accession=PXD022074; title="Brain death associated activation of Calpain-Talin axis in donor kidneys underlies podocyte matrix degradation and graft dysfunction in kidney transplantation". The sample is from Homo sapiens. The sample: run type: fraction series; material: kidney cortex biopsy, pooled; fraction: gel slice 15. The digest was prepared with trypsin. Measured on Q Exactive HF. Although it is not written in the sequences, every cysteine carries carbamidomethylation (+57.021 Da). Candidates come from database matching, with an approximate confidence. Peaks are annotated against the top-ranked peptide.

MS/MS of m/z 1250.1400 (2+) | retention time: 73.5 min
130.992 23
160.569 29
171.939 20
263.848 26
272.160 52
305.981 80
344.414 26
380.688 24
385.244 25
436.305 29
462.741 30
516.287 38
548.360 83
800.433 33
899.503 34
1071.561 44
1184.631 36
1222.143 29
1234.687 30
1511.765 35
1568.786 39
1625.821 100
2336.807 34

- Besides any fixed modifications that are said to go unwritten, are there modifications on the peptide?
  No.

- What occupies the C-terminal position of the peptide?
  R, arginine.

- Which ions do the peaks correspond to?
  {"y4+": 548.360, "y6+": 800.433, "y7+": 899.503, "y9+": 1071.561, "y10+": 1184.631, "y13+": 1511.765, "y14+": 1568.786, "y15+": 1625.821, "b3+": 272.160, "b4+": 385.244, "b5+": 516.287}

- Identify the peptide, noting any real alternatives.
  TGILMLNMGGPETLGDVHDFLLR, probability 0.99

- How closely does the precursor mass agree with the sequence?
  The calculated m/z is 1250.1404, so the error is -0.3 ppm.

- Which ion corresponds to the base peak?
  m/z 1625.821 is y15+: the last 15 residues (GGPETLGDVHDFLLR), charge 1+.

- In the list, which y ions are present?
  y4, y6, y7, y9, y10, y13, y14 and y15.

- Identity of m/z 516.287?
  The ion b5+ gives the peak at m/z 516.287; it corresponds to the first 5 residues (TGILM), charge 1+.